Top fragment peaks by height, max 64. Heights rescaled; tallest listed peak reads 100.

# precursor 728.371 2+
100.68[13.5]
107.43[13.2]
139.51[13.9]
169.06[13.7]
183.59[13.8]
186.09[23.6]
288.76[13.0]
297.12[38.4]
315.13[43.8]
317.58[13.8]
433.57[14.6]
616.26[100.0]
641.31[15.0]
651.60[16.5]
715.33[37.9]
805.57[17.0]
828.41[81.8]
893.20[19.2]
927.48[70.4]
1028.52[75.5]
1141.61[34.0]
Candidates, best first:
* EGQLTVLVHC[+57.0215]GSR [firm]
Chemical formula: C60H102N20O20S
Monoisotopic mass: 1454.7300 Da
Species: Nitrososphaera viennensis
Precursor neutral mass: 1454.727 Da
Order taken from the database: E1-Q3, H9-S12
Peaks accounted for:
169.06,b2-H2O
186.09,internal GQ
297.12,b3-H2O
315.13,b3
616.26,y5
641.31,b12++
715.33,y6
828.41,y7
927.48,y8
1028.52,y9
1141.61,y10

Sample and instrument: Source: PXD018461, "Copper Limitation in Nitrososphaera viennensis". Taxon: Nitrososphaera viennensis EN76. Sample conditions: strain: EN76; material: cells; treatment: copper limitation (TETA chelator); time: 13 days; extract: TRIzol protein extract. For digestion, trypsin was used. Measurements were performed with Q Exactive Plus as the instrument. Processing: isotope clusters collapsed and converted to charge 1; other peaks left as measured.